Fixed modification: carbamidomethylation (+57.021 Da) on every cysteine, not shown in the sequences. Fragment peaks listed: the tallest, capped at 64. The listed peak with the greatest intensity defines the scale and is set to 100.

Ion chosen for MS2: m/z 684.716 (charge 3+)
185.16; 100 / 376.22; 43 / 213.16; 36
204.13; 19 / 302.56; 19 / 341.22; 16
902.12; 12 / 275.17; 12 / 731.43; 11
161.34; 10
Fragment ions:
mz,ion
204.13,y(2) +GK
275.17,y(3) +A
376.22,y(4) +T
731.43,y(7) +ELI
213.16,b(2) +LV
341.22,b(3) +Q
185.16,a(2)
Putative IDs:
#1 LVQITTDHSVVQELITAGK, very likely, 90%
Intensity explained: 85%
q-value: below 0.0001
Stretches of unproven order: L1-V2, I4-Q12, E13-I15, G18-K19

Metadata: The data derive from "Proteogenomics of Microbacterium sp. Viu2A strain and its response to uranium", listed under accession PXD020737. The sample was sourced from Microbacterium sp. Recorded for this sample: strain: Viu2A. Proteins were cut into peptides with trypsin. Instrument of acquisition: Q Exactive HF.